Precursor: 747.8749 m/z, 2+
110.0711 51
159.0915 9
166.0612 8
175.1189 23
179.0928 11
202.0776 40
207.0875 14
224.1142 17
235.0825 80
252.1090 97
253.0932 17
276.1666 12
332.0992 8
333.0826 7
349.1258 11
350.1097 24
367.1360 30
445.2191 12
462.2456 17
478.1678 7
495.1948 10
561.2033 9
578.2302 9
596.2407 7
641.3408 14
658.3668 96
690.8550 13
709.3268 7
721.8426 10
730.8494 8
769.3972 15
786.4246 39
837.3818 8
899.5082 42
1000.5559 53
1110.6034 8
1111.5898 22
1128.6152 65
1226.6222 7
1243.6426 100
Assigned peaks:
175.1189,y1
276.1666,y2
462.2456,y3
658.3668,y5
786.4246,y6
899.5082,y7
1000.5559,y8
1128.6152,y9
1243.6426,y10
690.8550,y11^2
252.1090,b2
367.1360,b3
495.1948,b4
596.2407,b5
709.3268,b6
837.3818,b7
445.2191,y3-NH3
641.3408,y5-NH3
769.3972,y6-NH3
1110.6034,y9-H2O
1111.5898,y9-NH3
1226.6222,y10-NH3
235.0825,b2-NH3
349.1258,b3-H2O
350.1097,b3-NH3
478.1678,b4-NH3
578.2302,b5-H2O
224.1142,a2
253.0932,int HD
110.0711,imm. H
159.0915,imm. W
Candidates, best first:
#1 NHDQTLQPVWTR, 99%
Theoretical neutral mass: 1493.7375 Da; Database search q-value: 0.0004; Stretches of unproven order: P8-V9

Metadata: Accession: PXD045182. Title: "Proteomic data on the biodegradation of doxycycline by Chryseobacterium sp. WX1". This one is from Chryseobacterium sp. P567. Sample conditions: strain: WX1; material: cells; time: 24 h; medium: doxycycline degradation medium. The proteins were cleaved with trypsin. Instrument: Orbitrap Exploris 480; fragmentation: HCD.